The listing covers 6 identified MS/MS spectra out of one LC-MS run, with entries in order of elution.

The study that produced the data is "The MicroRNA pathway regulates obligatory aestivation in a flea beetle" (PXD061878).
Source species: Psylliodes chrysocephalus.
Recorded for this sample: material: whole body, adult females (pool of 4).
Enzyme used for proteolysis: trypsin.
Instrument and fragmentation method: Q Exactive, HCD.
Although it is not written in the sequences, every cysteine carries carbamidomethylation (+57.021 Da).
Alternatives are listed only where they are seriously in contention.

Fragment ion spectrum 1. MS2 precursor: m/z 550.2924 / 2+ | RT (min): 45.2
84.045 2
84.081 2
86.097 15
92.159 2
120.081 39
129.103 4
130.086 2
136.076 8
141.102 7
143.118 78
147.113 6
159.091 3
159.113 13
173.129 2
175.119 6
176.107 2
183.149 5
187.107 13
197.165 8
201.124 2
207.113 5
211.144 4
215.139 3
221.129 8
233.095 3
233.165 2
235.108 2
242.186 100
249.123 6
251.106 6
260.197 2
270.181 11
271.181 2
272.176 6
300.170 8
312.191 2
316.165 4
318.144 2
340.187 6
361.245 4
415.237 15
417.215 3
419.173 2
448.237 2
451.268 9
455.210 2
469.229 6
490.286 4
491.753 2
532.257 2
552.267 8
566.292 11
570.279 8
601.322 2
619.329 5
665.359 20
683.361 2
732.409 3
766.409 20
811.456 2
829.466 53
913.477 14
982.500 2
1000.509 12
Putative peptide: VSFTVDYIR
Chance of being right: 99%
Alternative assignments: n/a
Modifications: none; Chemical formula: C51H78N12O15; Mass error: -0.6 ppm; Precursor neutral mass: 1098.570 Da
Annotation: 175.119 y1 +R, 451.268 y3 +YI, 566.292 y4 +D, 665.359 y5 +V, 766.409 y6 +T, 913.477 y7 +F, 1000.509 y8 +S, 187.107 b2 +VS, 448.237 y7-H2O++, 982.500 y8-H2O, 491.753 y8-H2O++, 316.165 b3-H2O, 417.215 b4-H2O, 159.113 a2, 86.097 imm(L/I), 120.081 imm(F), 136.076 imm(Y)

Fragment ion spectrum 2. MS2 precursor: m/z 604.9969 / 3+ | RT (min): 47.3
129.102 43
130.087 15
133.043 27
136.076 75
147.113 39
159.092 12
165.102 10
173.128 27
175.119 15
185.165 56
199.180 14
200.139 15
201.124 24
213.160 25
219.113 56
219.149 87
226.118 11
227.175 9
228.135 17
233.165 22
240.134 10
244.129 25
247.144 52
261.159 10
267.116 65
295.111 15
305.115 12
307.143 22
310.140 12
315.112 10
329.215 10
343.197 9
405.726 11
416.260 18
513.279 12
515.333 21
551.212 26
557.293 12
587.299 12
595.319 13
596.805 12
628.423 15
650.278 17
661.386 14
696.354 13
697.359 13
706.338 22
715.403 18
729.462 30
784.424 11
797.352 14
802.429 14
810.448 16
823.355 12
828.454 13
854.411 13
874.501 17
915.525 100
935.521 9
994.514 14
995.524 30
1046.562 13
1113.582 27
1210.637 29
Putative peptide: VFVGSLPPDVSPDDLKK
Chance of being right: 90%
Alternative assignments: n/a
Modifications: none; Chemical formula: C83H133N19O26; Mass error: +1.1 ppm; Precursor neutral mass: 1811.969 Da
Annotation: 147.113 y1 +K, 715.403 y6, 802.429 y7 +S, 1113.582 y10 +PDV, 557.293 y10++, 1210.637 y11 +P, 247.144 b2 +VF, 129.102 y1-H2O, 130.087 y1-NH3, 784.424 y7-H2O, 596.805 y11-H2O++, 697.359 y13-NH3++, 219.149 a2, 226.118 int VGS-H2O, 244.129 int VGS, 310.140 int PPD

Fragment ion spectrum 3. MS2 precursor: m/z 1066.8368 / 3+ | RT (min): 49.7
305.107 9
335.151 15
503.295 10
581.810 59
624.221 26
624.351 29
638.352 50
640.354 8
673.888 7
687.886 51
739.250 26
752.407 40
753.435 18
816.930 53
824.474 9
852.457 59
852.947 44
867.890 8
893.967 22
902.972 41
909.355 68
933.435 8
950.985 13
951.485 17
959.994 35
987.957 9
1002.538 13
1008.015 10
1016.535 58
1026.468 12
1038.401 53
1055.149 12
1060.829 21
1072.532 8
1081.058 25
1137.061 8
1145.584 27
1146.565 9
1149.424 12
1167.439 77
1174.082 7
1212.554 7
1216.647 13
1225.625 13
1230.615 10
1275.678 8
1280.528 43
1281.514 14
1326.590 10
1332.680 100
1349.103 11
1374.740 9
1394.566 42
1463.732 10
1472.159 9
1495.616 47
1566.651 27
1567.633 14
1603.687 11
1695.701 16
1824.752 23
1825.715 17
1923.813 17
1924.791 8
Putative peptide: KQFVHIASHNIVEEATNLEEGLDCECR
Chance of being right: 99%
Alternative assignments: n/a
Modifications: only the fixed ones; Chemical formula: C134H212N40O47S2; Mass error: +0.5 ppm; Precursor neutral mass: 3197.489 Da
Annotation: 335.151 y2 +CR, 624.221 y4 +CE, 739.250 y5 +D, 909.355 y7 +GL, 1038.401 y8 +E, 1167.439 y9 +E, 1280.528 y10 +L, 1394.566 y11 +N, 1495.616 y12 +T, 1566.651 y13 +A, 1695.701 y14 +E, 1824.752 y15 +E, 1923.813 y16 +V, 503.295 b4, 640.354 b5 +H, 753.435 b6 +I, 824.474 b7 +A, 581.810 b10++ +SHN, 1275.678 b11 +I, 638.352 b11++, 687.886 b12++ +V, 752.407 b13++ +E, 816.930 b14++ +E, 852.457 b15++ +A, 902.972 b16++ +T, 959.994 b17++ +N, 1016.535 b18++ +L, 1081.058 b19++ +E, 1145.584 b20++ +E, 1174.082 b21++ +G, 1230.615 b22++ +L, 1149.424 y9-H2O, 893.967 b16-H2O++, 950.985 b17-H2O++, 951.485 b17-NH3++, 1008.015 b18-NH3++, 1072.532 b19-NH3++, 1137.061 b20-NH3++, 1060.829 parent-H2O+++

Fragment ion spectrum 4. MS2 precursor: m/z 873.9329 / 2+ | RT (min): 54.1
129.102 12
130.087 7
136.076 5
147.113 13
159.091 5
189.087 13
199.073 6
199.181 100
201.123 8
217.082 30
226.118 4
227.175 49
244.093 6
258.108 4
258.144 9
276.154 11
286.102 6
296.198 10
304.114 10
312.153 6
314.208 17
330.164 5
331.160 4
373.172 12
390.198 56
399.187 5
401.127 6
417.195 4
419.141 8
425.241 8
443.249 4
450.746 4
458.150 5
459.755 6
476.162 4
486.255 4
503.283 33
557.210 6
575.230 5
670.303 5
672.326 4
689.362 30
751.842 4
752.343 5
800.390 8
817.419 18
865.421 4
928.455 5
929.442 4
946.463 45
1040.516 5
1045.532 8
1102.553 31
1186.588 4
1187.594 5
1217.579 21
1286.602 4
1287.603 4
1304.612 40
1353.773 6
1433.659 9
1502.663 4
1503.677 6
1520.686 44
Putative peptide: LLSESDGVEQWINEK
Chance of being right: 99%
Alternative assignments: n/a
Modifications: none; Chemical formula: C76H119N19O28; Mass error: +2.3 ppm; Precursor neutral mass: 1745.851 Da
Annotation: 147.113 y1 +K, 276.154 y2 +E, 390.198 y3 +N, 503.283 y4 +I, 689.362 y5 +W, 817.419 y6 +Q, 946.463 y7 +E, 1045.532 y8 +V, 1102.553 y9 +G, 1217.579 y10 +D, 1304.612 y11 +S, 1433.659 y12 +E, 1520.686 y13 +S, 227.175 b2 +LL, 314.208 b3 +S, 443.249 b4 +E, 129.102 y1-H2O, 130.087 y1-NH3, 258.144 y2-H2O, 373.172 y3-NH3, 486.255 y4-NH3, 800.390 y6-NH3, 928.455 y7-H2O, 929.442 y7-NH3, 1286.602 y11-H2O, 1502.663 y13-H2O, 751.842 y13-H2O++, 296.198 b3-H2O, 425.241 b4-H2O, 199.181 a2, 865.421 parent-NH3++, 189.087 int SE-CO, 199.073 int SE-H2O, 201.123 int LS, 217.082 int SE, 244.093 int NE, 258.108 int EQ, 286.102 int SES-H2O, 304.114 int SES, 312.153 int LSE-H2O, 330.164 int LSE, 417.195 int LSES, 419.141 int SESD, 159.091 imm(W), 752.343 y13-H2O++ isotope, 1287.603 y11-H2O isotope, 1503.677 y13-H2O isotope

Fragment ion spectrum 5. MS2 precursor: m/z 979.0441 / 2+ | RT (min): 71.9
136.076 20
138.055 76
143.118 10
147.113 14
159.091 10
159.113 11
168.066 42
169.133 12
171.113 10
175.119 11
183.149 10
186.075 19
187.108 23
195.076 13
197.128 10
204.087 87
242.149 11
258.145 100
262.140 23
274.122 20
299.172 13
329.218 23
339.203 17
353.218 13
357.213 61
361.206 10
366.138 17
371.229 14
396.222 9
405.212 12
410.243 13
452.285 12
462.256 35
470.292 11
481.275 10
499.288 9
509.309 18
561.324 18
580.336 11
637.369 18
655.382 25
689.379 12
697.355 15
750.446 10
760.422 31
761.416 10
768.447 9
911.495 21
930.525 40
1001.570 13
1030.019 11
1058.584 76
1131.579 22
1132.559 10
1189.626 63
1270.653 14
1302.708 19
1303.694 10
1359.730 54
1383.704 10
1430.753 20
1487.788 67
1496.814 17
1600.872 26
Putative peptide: SVAVLGAGLMGAGIAQVTVDK
Chance of being right: 99%
Alternative assignments: n/a
Modifications: none; Chemical formula: C85H149N23O27S; Mass error: +1.1 ppm; Precursor neutral mass: 1956.074 Da
Annotation: 147.113 y1 +K, 262.140 y2 +D, 361.206 y3 +V, 462.256 y4 +T, 561.324 y5 +V, 689.379 y6 +Q, 760.422 y7 +A, 930.525 y9 +GI, 1001.570 y10 +A, 1058.584 y11 +G, 1189.626 y12 +M, 1302.708 y13 +L, 1359.730 y14 +G, 1487.788 y16 +GA, 1600.872 y17 +L, 187.108 b2 +SV, 258.145 b3 +A, 357.213 b4 +V, 655.382 b8, 339.203 b4-H2O, 452.285 b5-H2O, 509.309 b6-H2O, 637.369 b8-H2O, 750.446 b9-H2O, 159.113 a2, 329.218 a4, 143.118 int VA-CO, 171.113 int VA, 242.149 int LGA, 299.172 int AQV

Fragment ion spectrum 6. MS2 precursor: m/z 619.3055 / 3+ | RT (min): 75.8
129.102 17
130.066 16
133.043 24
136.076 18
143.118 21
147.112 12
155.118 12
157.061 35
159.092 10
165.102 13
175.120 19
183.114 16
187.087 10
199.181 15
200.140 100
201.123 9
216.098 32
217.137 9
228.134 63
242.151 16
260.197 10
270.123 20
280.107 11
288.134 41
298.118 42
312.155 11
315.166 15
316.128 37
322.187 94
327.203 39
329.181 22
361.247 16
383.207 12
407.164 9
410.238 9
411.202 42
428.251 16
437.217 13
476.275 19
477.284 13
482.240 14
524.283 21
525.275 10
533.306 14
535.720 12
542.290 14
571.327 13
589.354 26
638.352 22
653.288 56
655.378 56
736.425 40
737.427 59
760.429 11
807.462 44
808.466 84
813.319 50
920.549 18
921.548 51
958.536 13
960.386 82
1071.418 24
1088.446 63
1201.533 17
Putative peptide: NLVTNIIQFCSEDFR
Chance of being right: 99%
Alternative assignments: n/a
Modifications: only the fixed ones; Chemical formula: C81H126N22O26S; Mass error: +0.7 ppm; Precursor neutral mass: 1854.895 Da
Annotation: 175.120 y1 +R, 322.187 y2 +F, 437.217 y3 +D, 653.288 y5 +SE, 813.319 y6 +C, 407.164 y6++, 960.386 y7 +F, 1088.446 y8 +Q, 1201.533 y9 +I, 228.134 b2 +NL, 327.203 b3 +V, 428.251 b4 +T, 542.290 b5 +N, 655.378 b6 +I, 1071.418 y8-NH3, 535.720 y8-H2O++, 410.238 b4-H2O, 524.283 b5-H2O, 638.352 b6-NH3, 200.140 a2, 183.114 int VT-H2O, 201.123 int VT, 216.098 int TN, 242.151 int IQ, 315.166 int VTN, 329.181 int TNI, 133.043 imm(C(cam))
Likely also present: EWLAFIDTLK (2+, m/z 618.34): 147.112 y1, 260.197 y2, 316.128 b2, 361.247 y3, 476.275 y4, 589.354 y5, 736.425 y6, 807.462 y7, 920.549 y8